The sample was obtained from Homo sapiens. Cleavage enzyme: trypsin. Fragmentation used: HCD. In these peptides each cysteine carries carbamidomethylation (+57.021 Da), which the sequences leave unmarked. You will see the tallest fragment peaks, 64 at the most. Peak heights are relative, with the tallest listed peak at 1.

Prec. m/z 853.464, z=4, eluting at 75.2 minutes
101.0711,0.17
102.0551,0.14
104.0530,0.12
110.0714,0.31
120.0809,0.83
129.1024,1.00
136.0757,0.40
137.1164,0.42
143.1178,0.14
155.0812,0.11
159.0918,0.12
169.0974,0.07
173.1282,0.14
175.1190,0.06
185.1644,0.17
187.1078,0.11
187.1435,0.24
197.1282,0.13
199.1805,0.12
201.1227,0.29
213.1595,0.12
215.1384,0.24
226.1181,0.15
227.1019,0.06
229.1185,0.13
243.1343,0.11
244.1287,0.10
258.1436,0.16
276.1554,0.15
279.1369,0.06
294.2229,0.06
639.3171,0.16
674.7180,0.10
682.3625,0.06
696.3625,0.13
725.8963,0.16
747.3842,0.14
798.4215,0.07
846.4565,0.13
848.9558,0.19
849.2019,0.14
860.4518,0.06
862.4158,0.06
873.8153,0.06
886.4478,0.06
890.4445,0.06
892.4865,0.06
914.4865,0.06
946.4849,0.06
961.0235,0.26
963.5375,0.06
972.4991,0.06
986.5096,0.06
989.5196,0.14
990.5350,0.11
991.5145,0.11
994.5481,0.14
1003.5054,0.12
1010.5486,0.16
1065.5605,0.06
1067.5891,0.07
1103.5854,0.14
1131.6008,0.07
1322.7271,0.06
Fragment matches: 276.1554 y2; 747.3842 y7; 862.4158 y8; 1103.5854 y10; 725.8963 y13 2+; 846.4565 y15 2+; 961.0235 y17 2+; 1010.5486 y18 2+; 1131.6008 y20 2+; 989.5196 y26 3+; 244.1287 b2; 639.3171 b11 2+; 129.1024 y1-H2O; 258.1436 y2-H2O; 972.4991 y9-H2O; 226.1181 b2-H2O; 227.1019 b2-NH3; 848.9558 precursor-NH3 4+; 101.0711 Imm-Q; 102.0551 Imm-E; 110.0714 Imm-H; 120.0809 Imm-F; 849.2019 precursor-NH3 4+ 13C
Proposed peptides: {"KDSLSVNEFKELVTQQLPHLLKDVGSLDEK selected as M+1": 0.85}
Modified residues: none | Formula: C151H249N39O50 | Calculated monoisotopic mass: 3408.8141 Da | Explained intensity: 50% | Bonds covered: 12 of 29 | Source protein: Protein S100-A13 (S100A13, Q99584) | Position in protein: 30-59 | Stretches of unproven order: K1-D2, S3-L4, S5-K10, T14-Q15, Q16-L17, P18-L20, L21-K22, V24-D28, E29-K30